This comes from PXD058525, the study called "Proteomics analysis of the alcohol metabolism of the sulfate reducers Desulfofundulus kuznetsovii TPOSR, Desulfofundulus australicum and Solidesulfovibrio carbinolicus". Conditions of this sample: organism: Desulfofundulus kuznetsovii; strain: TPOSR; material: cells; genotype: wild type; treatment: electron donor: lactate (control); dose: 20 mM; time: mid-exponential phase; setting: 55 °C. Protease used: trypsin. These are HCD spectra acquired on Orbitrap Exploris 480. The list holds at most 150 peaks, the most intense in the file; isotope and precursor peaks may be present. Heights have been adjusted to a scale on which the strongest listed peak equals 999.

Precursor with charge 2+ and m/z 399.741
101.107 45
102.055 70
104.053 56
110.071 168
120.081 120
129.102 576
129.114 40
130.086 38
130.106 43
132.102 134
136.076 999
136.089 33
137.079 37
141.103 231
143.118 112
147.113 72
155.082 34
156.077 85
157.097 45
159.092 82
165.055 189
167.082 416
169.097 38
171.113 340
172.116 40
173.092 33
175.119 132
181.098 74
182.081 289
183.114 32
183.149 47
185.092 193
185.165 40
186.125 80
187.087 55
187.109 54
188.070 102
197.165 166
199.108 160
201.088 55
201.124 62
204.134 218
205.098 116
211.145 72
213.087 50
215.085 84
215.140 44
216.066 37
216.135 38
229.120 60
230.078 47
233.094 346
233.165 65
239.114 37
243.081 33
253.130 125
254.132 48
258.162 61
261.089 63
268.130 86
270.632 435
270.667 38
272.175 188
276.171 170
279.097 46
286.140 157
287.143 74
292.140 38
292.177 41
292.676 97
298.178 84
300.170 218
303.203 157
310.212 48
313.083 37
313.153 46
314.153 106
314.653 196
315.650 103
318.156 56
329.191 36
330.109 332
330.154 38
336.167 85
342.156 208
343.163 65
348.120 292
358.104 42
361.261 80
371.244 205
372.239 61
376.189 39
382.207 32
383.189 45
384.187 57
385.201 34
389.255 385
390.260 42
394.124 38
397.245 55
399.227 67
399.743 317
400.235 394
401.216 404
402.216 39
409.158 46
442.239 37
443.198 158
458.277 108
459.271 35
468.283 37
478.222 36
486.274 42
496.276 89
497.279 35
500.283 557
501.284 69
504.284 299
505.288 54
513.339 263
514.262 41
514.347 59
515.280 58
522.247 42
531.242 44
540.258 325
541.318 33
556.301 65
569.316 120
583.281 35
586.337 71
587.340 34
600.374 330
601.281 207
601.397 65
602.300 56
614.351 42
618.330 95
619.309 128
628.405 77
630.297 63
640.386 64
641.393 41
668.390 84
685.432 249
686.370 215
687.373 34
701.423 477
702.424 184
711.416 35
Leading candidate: PTSPLVGK
Reliability: 99%
Modifications: none | Chemical formula: C36H63N9O11 | Intensity explained: 22% | Backbone bonds with an ion: 7 of 7 | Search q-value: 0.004 | Precursor neutral mass: 797.467 Da | Specificity: one end was not made by the enzyme | Order taken from the database: none
Annotated peaks:
- K immonium, 101.107
- y1-H2O, 129.102
- y1-NH3, 130.086
- y1-H2O isotope, 130.106
- y1, 147.113
- a2, 171.113
- a2 isotope, 172.116
- b2-H2O, 181.098
- y2-H2O, 186.125
- y2-NH3, 187.109
- b2, 199.108
- y2, 204.134
- b3-H2O, 268.130
- b3, 286.140
- y6-NH3 2+, 292.177
- y3, 303.203
- b4, 383.189
- precursor 2+, 399.743
- a5, 468.283
- b5, 496.276
- b5 isotope, 497.279
- y5, 513.339
- y5 isotope, 514.347
- y6, 600.374
- y7, 701.423
- y7 isotope, 702.424